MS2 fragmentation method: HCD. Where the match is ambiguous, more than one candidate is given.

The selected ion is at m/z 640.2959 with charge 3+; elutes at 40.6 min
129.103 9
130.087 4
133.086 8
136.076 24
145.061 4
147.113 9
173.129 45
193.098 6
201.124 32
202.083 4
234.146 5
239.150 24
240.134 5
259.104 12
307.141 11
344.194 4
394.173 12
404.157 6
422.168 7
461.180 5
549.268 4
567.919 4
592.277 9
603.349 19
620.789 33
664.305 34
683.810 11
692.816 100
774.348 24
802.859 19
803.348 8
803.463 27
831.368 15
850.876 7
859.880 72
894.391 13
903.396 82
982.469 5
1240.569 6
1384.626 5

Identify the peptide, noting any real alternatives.
ISGGGYGSGGGSGGRYGSGGGSK, near certain

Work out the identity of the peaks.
[(129.103, "y1-18"), (130.087, "y1-17"), (136.076, "immonium Y"), (145.061, "internal-SG"), (147.113, "y1"), (173.129, "a2"), (201.124, "b2"), (202.083, "internal-SGG"), (234.146, "y2"), (240.134, "b3-18"), (259.104, "internal-SGGG"), (549.268, "y7"), (592.277, "b7"), (620.789, "y15^2"), (664.305, "y16^2"), (683.810, "y17-18^2"), (692.816, "y17^2"), (774.348, "y18^2"), (802.859, "y19^2"), (831.368, "y20^2"), (850.876, "y21-18^2"), (859.880, "y21^2"), (894.391, "y22-18^2"), (903.396, "y22^2"), (982.469, "y11"), (1240.569, "y15"), (1384.626, "y17")]

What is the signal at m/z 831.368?
What appears at m/z 831.368 is y20^2, namely the last 20 residues (GGYGSGGGSGGRYGSGGGSK), charge 2+.

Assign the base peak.
The ion at m/z 692.816 is y17^2, corresponding to the last 17 residues (GSGGGSGGRYGSGGGSK), charge 2+.